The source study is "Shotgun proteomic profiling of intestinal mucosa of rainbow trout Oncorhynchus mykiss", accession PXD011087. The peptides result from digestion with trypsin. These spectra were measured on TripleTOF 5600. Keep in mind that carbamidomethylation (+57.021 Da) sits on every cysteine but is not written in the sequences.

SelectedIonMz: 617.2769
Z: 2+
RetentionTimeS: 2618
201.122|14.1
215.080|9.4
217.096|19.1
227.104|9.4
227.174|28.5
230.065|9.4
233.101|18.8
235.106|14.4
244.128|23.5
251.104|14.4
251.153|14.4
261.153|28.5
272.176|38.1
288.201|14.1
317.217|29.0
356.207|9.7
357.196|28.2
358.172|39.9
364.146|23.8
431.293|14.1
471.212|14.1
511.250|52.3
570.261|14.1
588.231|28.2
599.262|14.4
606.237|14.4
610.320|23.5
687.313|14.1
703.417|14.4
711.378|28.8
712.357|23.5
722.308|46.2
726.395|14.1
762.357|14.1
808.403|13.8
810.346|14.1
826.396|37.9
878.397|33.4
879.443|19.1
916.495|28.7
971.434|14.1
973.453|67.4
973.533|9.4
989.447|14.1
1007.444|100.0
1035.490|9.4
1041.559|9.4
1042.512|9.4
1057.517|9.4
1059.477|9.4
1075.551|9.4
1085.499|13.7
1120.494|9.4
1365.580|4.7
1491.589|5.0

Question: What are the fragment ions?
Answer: 261.15 -> y2, 511.25 -> y4, 610.32 -> y5, 711.38 -> y6, 826.40 -> y7, 973.45 -> y8, 810.35 -> b7, 244.13 -> y2-NH3

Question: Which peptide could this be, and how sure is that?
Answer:
  EMFDTVSYNK [99%]

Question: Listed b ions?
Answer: b7.

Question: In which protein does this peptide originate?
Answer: Aminopeptidase (A0A8K9V6V9), residues 446 to 455 (not unique: other genes encoding it, 9).